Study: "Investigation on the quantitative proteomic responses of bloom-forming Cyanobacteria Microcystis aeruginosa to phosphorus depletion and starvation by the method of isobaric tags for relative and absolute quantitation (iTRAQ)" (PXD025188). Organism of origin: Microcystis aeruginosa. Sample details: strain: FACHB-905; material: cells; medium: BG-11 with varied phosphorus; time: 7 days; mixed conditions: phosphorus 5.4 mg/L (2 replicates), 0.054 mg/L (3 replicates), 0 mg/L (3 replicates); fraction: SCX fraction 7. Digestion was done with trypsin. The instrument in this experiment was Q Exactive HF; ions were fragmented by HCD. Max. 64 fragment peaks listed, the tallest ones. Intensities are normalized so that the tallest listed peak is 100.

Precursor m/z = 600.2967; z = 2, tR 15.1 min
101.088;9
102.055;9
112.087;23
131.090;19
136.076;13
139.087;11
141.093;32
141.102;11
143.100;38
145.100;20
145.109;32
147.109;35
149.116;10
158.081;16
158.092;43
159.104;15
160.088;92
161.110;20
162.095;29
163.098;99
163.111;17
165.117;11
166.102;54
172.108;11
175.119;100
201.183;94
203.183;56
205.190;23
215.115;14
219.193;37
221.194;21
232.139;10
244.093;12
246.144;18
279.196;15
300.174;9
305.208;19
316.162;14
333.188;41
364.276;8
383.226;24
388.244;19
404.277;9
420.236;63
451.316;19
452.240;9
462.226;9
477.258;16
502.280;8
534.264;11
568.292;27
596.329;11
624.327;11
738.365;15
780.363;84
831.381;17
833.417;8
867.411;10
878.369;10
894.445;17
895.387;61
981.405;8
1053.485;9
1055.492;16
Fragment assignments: 102.055: Imm-E | 112.087: Imm-R-NH3 | 158.092: y1-NH3 | 175.119: y1 | 215.115: y2-NH3 | 232.139: y2 | 305.208: tag ion | 316.162: y3-NH3 | 333.188: y3 | 420.236: b1 | 462.226: y4 | 477.258: b2 | 596.329: a3 | 624.327: b3 | 738.365: b4 | 780.363: y7 | 867.411: b5
Possible identities:
- [iTRAQ8plex]-DGFNETGR, 99%
Modifications: an iTRAQ 8-plex tag on the N-terminus; Calculated monoisotopic mass: 1198.5885 Da; Precursor mass error: -8.1 ppm; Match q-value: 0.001; Protein's organism: Microcystis aeruginosa; Measured neutral mass: 1198.579 Da